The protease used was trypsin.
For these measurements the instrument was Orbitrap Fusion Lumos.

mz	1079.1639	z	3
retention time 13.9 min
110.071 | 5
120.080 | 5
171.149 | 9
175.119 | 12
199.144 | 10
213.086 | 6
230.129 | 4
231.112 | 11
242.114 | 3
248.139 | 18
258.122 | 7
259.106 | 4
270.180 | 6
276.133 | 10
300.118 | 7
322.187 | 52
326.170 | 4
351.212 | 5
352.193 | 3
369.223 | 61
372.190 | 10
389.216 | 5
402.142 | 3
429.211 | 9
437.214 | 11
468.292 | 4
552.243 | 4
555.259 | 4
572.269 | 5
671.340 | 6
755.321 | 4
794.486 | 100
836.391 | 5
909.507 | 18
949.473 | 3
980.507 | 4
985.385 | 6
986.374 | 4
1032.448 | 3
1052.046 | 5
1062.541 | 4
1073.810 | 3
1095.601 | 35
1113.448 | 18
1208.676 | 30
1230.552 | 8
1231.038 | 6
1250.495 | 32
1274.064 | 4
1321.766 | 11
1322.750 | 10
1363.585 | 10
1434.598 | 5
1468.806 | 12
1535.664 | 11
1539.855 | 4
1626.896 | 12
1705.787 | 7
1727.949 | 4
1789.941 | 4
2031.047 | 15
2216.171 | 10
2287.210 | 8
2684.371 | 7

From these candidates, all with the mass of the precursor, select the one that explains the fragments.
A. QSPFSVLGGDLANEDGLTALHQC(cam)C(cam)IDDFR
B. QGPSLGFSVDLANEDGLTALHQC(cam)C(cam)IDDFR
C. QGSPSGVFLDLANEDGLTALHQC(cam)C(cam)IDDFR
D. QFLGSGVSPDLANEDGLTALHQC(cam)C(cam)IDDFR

The answer is D.

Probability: 99%
Fragment annotation:
322.187 y2
1250.495 y9
248.139 a2
1113.448 y8
175.119 y1
437.214 y3
1535.664 y12
372.190 b3-NH3
276.133 b2
1363.585 y10
429.211 b4-NH3
1230.552 y21 2+
300.118 int. SPD
258.122 b2-H2O
1705.787 y14
671.340 b7-H2O
985.385 y7
110.071 immonium H
389.216 b3
120.080 immonium F
1434.598 y11
326.170 int. PDL
552.243 y4
1274.064 y22 2+
259.106 b2-NH3
1032.448 y17 2+
Another precursor seems to contribute: VVAC(cam)TSAFLLWDPTKVPPR (2+, m/z 1079.08): b2 199.144, b3 270.180, y3 369.223, y4 468.292, y7 794.486, b8 836.391, b9 949.473, y10 1208.676, y11 1321.766, y14 1626.896, y15 1727.949